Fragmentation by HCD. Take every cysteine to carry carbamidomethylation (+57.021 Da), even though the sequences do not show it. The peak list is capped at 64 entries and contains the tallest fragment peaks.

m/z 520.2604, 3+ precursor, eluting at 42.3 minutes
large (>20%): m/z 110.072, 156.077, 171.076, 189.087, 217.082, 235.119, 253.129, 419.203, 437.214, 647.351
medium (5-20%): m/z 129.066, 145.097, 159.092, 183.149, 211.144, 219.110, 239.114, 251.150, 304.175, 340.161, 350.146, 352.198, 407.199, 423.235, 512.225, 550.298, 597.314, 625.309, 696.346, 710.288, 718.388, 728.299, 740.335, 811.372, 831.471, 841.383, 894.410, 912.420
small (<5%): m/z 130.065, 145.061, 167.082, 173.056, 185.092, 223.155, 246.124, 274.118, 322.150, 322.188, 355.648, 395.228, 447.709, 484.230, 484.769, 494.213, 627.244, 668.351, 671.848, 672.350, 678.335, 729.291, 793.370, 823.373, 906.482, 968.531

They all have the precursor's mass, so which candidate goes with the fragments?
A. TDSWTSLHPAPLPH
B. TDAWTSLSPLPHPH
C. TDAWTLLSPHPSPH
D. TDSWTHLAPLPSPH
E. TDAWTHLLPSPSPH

D, sequence TDSWTHLAPLPSPH.

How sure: firm
Annotation: 156.077 is y1, 253.129 is y2, 340.161 is y3, 437.214 is y4, 219.110 is y4(2+), 550.298 is y5, 647.351 is y6, 718.388 is y7, 831.471 is y8, 968.531 is y9, 484.769 is y9(2+), 671.848 is y12(2+), 217.082 is b2, 728.299 is b6, 841.383 is b7, 912.420 is b8, 235.119 is y2-H2O, 322.150 is y3-H2O, 419.203 is y4-H2O, 710.288 is b6-H2O, 355.648 is b6-H2O(2+), 823.373 is b7-H2O, 894.410 is b8-H2O, 447.709 is b8-H2O(2+), 189.087 is a2, 167.082 is internal-PS-H2O, 183.149 is internal-PL-CO, 185.092 is internal-PS, 211.144 is internal-PL, 223.155 is internal-HL-CO, 239.114 is internal-TH, 246.124 is internal-SW-CO, 251.150 is internal-HL, 274.118 is internal-SW, 322.188 is internal-HLA, 352.198 is internal-THL, 395.228 is internal-PLPS, 423.235 is internal-THLA, 512.225 is internal-SWTH, 110.072 is H immonium, 159.092 is W immonium, 672.350 is y12(2+) iso1